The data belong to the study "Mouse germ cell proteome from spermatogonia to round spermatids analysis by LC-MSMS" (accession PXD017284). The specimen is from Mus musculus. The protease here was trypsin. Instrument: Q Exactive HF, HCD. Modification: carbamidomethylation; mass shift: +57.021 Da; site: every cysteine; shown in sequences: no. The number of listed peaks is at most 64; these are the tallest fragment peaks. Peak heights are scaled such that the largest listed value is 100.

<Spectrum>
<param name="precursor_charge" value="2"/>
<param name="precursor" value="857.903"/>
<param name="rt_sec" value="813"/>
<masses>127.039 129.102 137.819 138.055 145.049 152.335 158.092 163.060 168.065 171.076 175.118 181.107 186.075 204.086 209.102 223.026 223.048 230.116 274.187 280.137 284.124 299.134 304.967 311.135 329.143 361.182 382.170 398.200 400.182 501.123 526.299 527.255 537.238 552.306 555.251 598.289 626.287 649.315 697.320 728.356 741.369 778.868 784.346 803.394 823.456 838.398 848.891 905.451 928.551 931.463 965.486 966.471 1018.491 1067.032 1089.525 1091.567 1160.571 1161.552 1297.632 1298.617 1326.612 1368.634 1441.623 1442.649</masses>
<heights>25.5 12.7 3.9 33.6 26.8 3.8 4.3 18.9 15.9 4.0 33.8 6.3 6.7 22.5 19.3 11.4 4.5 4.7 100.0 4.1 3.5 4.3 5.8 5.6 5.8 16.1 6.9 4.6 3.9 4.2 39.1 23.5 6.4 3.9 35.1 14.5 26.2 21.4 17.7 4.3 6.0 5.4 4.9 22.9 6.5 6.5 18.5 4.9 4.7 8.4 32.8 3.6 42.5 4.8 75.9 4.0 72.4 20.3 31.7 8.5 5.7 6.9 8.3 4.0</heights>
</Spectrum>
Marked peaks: 175.118: y1; 274.187: y2; 803.394: y7; 931.463: y8; 1018.491: y9; 1089.525: y10; 1160.571: y11; 1297.632: y12; 649.315: y12²⁺; 1368.634: y13; 778.868: y15²⁺; 555.251: b6; 626.287: b7; 697.320: b8; 784.346: b9; 1326.612: b14; 1441.623: b15; 158.092: y1-NH3; 329.143: b4-H2O; 400.182: b5-H2O; 537.238: b6-H2O; 527.255: a6; 598.289: a7; 848.891: prec-H2O²⁺; 181.107: int(AH-CO); 209.102: int(AH); 280.137: int(AHA)
Possible sequences: {"GTSTAHAASQSQAQDVR": "99%"}
Mods: none; Formula: C67H111N25O28; Monoisotopic mass: 1713.8030 Da; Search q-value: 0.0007; Protein's organism: Mus musculus; Observed mass: 1713.791 Da; Stretches of unproven order: G1-T2, S3-T4, S11-Q14